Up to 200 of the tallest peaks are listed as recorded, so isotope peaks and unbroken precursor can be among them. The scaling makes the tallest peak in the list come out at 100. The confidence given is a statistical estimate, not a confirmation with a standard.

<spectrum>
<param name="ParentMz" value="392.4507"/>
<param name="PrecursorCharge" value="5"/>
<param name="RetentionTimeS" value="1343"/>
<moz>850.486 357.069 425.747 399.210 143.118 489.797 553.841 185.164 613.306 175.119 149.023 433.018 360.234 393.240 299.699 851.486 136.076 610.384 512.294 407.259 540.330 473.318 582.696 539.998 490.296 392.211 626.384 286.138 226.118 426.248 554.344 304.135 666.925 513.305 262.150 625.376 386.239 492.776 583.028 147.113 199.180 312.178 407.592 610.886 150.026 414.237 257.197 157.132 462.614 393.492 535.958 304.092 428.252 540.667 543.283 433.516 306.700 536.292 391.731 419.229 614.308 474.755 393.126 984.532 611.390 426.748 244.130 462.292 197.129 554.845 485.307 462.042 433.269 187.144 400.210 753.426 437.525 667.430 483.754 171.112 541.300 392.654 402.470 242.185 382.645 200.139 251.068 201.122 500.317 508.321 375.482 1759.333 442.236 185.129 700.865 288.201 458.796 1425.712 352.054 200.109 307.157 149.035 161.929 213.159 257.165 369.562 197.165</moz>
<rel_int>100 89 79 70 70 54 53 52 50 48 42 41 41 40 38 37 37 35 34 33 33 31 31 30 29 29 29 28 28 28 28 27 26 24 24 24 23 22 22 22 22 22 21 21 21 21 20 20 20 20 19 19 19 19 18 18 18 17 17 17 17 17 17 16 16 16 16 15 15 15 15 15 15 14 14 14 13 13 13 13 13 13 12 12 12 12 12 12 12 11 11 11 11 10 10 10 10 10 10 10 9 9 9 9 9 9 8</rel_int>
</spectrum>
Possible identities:
- LVKDGLIIKKPQIIHSR (prob. 0.99)
Calculated mass: 1957.2201 Da
Precursor error: -1.5 ppm
Share of listed intensity explained: 45%
Peak labels: 175.119 -> y1, 185.164 -> a2, 200.109 -> y3++, 213.159 -> b2, 262.150 -> y2, 286.138 -> DGL internal, 369.562 -> y9+++, 399.210 -> y3, 400.210 -> y3 isotope, 407.259 -> y10+++, 407.592 -> y10+++ isotope, 425.747 -> y7++, 426.248 -> y7++ isotope, 426.748 -> y7++ 2nd isotope, 485.307 -> a5, 489.797 -> y8++, 490.296 -> y8++ isotope, 512.294 -> y4, 513.305 -> b5, 539.998 -> y14+++, 540.330 -> y14+++ isotope, 540.667 -> y14+++ 2nd isotope, 553.841 -> y9++, 554.344 -> y9++ isotope, 554.845 -> y9++ 2nd isotope, 582.696 -> y15+++, 583.028 -> y15+++ isotope, 610.384 -> y10++, 610.886 -> y10++ isotope, 611.390 -> y10++ 2nd isotope, 625.376 -> y5, 626.384 -> b6, 666.925 -> y11++, 667.430 -> y11++ isotope, 753.426 -> y6, 850.486 -> y7, 851.486 -> y7 isotope

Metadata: Sample source (organism): Pocillopora acuta. Experimental condition: material: whole larvae (pool of 10); time: planula larva. The peptides come from proteins digested with trypsin. Instrument used: Q Exactive HF. Fragmentation used: HCD.